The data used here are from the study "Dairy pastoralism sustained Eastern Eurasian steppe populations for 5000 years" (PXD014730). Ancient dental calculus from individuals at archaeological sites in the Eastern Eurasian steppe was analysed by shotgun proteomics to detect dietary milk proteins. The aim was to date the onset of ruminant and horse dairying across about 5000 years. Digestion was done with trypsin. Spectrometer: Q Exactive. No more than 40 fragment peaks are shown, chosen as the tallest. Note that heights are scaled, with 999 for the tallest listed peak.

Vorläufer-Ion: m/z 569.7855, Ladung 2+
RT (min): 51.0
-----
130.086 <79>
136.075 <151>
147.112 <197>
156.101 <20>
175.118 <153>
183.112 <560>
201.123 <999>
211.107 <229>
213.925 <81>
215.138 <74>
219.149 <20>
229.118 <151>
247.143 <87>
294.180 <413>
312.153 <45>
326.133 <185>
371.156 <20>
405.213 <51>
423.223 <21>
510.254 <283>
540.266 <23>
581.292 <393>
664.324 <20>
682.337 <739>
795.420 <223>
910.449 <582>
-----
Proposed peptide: EVDLTASEFK (99%)
Precursor error: +0.9 ppm; Share of listed intensity explained: 80%; Bond coverage: 8 of 9; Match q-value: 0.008; Neutral mass: 1137.556 Da; Specificity: one end was not made by the enzyme
Labelled peaks: 130.086 is y(1)-NH3 | 147.112 is y(1) | 201.123 is a(2) | 211.107 is b(2)-H2O | 215.138 is int. LT | 229.118 is b(2) | 294.180 is y(2) | 326.133 is b(3)-H2O | 405.213 is y(3)-H2O | 423.223 is y(3) | 510.254 is y(4) | 540.266 is b(5)-H2O | 581.292 is y(5) | 664.324 is y(6)-H2O | 682.337 is y(6) | 795.420 is y(7) | 910.449 is y(8)